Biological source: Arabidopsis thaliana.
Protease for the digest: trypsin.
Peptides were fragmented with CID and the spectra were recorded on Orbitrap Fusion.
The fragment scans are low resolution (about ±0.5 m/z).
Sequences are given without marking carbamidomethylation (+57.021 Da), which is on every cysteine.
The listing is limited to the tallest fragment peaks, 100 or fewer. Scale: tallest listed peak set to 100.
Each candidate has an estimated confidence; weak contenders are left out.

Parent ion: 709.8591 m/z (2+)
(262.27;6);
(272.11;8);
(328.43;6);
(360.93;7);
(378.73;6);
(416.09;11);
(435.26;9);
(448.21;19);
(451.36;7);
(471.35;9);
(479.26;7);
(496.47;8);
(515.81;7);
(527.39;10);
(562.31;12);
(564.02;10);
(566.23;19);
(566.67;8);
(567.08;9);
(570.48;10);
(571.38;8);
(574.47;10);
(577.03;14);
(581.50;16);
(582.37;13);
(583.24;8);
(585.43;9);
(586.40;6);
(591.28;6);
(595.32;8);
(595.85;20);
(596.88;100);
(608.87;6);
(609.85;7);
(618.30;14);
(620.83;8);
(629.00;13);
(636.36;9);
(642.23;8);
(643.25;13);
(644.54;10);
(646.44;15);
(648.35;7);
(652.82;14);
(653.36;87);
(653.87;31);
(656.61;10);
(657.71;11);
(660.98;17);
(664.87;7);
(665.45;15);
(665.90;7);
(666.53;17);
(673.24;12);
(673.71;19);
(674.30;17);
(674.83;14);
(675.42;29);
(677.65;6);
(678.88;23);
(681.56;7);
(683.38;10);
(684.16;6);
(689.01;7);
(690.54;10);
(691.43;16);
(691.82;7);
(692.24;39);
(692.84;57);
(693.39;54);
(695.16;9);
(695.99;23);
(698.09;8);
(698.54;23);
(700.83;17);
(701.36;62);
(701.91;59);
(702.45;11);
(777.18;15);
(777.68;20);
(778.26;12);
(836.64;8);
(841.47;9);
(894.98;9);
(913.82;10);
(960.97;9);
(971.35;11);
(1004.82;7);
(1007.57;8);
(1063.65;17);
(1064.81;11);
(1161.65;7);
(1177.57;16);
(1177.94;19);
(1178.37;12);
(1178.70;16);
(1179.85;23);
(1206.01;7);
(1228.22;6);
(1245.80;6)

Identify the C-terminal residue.
It is arginine (R).

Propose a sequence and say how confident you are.
LKNGNDSLEICR - 0.99

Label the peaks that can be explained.
mz,ion
328.43,a3
527.39,b5
653.36,y11²⁺
690.54,y5
777.68,y6
1063.65,y9
1064.81,y9 iso1
1177.57,y10

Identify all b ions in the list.
b5.

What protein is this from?
(thale cress) hypothetical protein (AT9943_LOCUS7852, A0A7G2EEC1), residues 49 to 60; it is shared, with other genes numbering 3.